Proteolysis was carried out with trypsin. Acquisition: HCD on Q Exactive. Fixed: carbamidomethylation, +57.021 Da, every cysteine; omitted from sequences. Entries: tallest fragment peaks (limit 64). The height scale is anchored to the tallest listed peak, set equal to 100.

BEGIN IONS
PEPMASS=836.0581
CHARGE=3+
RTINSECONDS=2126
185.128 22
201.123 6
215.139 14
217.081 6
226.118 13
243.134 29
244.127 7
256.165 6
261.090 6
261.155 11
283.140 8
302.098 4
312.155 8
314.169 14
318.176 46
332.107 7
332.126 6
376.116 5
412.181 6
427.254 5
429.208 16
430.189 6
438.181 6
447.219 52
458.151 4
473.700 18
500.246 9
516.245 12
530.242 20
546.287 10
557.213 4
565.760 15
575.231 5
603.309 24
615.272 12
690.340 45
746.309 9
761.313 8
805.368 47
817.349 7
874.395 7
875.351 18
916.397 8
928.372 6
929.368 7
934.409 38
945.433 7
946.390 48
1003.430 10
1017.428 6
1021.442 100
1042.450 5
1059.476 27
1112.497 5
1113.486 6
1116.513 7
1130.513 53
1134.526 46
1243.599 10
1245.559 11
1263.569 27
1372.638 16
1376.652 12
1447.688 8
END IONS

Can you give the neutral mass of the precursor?
Neutral mass = 3 × (m/z − 1.00728) = 2505.152 Da.

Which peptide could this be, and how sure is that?
ANKGEDMEALALELSEDSGVEGNK - near certain

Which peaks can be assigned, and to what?
261.155 y2, 318.176 y3, 447.219 y4, 546.287 y5, 603.309 y6, 690.340 y7, 805.368 y8, 934.409 y9, 1021.442 y10, 1134.526 y11, 1263.569 y12, 1376.652 y13, 1447.688 y14, 500.246 b5, 615.272 b6, 746.309 b7, 875.351 b8, 438.181 b8(2+), 946.390 b9, 473.700 b9(2+), 1059.476 b10, 530.242 b10(2+), 1130.513 b11, 565.760 b11(2+), 1243.599 b12, 1372.638 b13, 244.127 y2-NH3, 429.208 y4-H2O, 430.189 y4-NH3, 916.397 y9-H2O, 1003.430 y10-H2O, 1116.513 y11-H2O, 1245.559 y12-H2O, 929.368 b9-NH3, 1042.450 b10-NH3, 1112.497 b11-H2O, 1113.486 b11-NH3, 185.128 internal AL, 201.123 internal LS, 215.139 internal LE-CO, 217.081 internal SE, 243.134 internal LE, 256.165 internal ALA, 261.090 internal ME, 302.098 internal GED, 314.169 internal EAL, 332.107 internal SED, 332.126 internal MEA, 376.116 internal EDM, 427.254 internal LALE

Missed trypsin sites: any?
missed=1; after K3.

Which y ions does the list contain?
y2, y3, y4, y5, y6, y7, y8, y9, y10, y11, y12, y13 and y14.